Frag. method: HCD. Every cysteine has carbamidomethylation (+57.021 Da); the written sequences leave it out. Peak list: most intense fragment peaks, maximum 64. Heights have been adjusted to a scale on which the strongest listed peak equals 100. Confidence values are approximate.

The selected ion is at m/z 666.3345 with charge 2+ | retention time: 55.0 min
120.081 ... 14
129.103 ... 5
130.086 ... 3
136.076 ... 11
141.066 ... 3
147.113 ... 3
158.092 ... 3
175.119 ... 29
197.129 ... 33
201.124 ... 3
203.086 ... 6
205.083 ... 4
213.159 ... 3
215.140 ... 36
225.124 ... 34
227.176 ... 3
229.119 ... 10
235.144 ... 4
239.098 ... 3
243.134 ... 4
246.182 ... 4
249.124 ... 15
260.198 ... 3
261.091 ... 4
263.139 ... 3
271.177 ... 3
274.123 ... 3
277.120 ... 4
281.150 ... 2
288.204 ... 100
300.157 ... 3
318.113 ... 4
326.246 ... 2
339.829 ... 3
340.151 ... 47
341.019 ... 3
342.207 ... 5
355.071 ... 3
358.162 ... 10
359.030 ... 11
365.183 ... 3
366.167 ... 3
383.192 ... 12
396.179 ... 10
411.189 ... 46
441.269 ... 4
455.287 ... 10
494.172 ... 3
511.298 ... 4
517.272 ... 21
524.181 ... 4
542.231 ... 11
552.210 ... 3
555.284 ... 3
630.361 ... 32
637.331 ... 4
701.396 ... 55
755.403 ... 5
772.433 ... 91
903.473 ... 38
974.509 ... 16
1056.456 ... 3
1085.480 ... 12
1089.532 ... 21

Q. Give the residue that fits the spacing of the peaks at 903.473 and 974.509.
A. The match is alanine (A): gap 71.036, residue mass 71.037.

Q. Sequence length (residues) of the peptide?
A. Residue count: 12.

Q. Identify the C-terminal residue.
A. Arginine, symbol R.

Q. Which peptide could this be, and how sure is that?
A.
  ELDAMAALNDIR: firm, 99%

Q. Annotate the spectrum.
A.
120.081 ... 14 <?>
129.103 ... 5 <?>
130.086 ... 3 <?>
136.076 ... 11 <?>
141.066 ... 3 <?>
147.113 ... 3 <?>
158.092 ... 3 <y(1)-NH3>
175.119 ... 29 <y(1)>
197.129 ... 33 <?>
201.124 ... 3 <int(LD-CO)>
203.086 ... 6 <int(AM)>
205.083 ... 4 <?>
213.159 ... 3 <?>
215.140 ... 36 <a(2)>
225.124 ... 34 <b(2)-H2O>
227.176 ... 3 <?>
229.119 ... 10 <int(LD)>
235.144 ... 4 <?>
239.098 ... 3 <?>
243.134 ... 4 <b(2)>
246.182 ... 4 <?>
249.124 ... 15 <?>
260.198 ... 3 <?>
261.091 ... 4 <?>
263.139 ... 3 <?>
271.177 ... 3 <y(2)-NH3>
274.123 ... 3 <int(AMA)>
277.120 ... 4 <?>
281.150 ... 2 <?>
288.204 ... 100 <y(2)>
300.157 ... 3 <int(LDA)>
318.113 ... 4 <int(DAM)>
326.246 ... 2 <?>
339.829 ... 3 <?>
340.151 ... 47 <b(3)-H2O>
341.019 ... 3 <?>
342.207 ... 5 <?>
355.071 ... 3 <?>
358.162 ... 10 <b(3)>
359.030 ... 11 <?>
365.183 ... 3 <?>
366.167 ... 3 <?>
383.192 ... 12 <?>
396.179 ... 10 <?>
411.189 ... 46 <b(4)-H2O>
441.269 ... 4 <?>
455.287 ... 10 <?>
494.172 ... 3 <?>
511.298 ... 4 <?>
517.272 ... 21 <y(4)>
524.181 ... 4 <?>
542.231 ... 11 <b(5)-H2O>
552.210 ... 3 <?>
555.284 ... 3 <?>
630.361 ... 32 <y(5)>
637.331 ... 4 <?>
701.396 ... 55 <y(6)>
755.403 ... 5 <y(7)-NH3>
772.433 ... 91 <y(7)>
903.473 ... 38 <y(8)>
974.509 ... 16 <y(9)>
1056.456 ... 3 <?>
1085.480 ... 12 <?>
1089.532 ... 21 <y(10)>

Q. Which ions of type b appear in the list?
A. b2 and b3.